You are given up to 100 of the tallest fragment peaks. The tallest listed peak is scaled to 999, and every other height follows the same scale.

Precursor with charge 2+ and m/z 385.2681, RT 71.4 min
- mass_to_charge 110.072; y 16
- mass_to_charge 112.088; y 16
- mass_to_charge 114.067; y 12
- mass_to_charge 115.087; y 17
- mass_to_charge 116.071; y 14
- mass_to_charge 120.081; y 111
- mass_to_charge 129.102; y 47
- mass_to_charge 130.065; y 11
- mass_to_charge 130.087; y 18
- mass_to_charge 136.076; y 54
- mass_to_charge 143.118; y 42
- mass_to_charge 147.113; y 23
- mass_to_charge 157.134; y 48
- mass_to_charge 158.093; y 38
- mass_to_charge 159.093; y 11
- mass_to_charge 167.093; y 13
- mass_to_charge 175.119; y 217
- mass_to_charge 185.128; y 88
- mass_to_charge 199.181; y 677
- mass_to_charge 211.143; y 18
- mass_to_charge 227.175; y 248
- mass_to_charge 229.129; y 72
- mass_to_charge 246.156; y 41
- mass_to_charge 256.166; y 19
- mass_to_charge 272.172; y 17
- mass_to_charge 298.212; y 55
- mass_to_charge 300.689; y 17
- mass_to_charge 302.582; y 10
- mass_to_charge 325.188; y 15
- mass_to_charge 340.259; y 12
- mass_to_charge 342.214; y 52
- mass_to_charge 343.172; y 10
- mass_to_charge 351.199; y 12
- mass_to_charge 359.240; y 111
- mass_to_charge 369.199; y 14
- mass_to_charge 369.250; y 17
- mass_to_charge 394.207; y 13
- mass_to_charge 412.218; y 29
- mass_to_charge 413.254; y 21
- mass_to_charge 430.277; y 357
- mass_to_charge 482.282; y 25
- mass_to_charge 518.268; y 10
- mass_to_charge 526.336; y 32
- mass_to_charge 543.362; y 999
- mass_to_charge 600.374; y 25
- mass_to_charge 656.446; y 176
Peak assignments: 175.119 (y1); 246.156 (y2); 359.240 (y3); 430.277 (y4); 543.362 (y5); 656.446 (y6); 227.175 (b2); 340.259 (b3); 158.093 (y1-NH3); 229.129 (y2-NH3); 342.214 (y3-NH3); 413.254 (y4-NH3); 526.336 (y5-NH3); 199.181 (a2); 157.134 (int LA-CO); 185.128 (int LA); 256.166 (int ALA); 298.212 (int LLA); 369.250 (int LALA); 112.088 (imm(R-NH3))
Hits:
- LLLALAR (prob. 99%)
PTMs: none | Bond coverage: 6 of 6 | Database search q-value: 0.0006 | From protein: Glucose-6-phosphate isomerase (GEV33_007964, A0A8J6HI63) | Protein positions: 121-127 | Protein's organism: Tenebrio molitor | Neutral mass: 768.522 Da

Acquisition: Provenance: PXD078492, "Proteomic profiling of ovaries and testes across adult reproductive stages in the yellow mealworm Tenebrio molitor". Sample species: Tenebrio molitor. The peptides result from digestion with trypsin. Acquired on Q Exactive HF with HCD.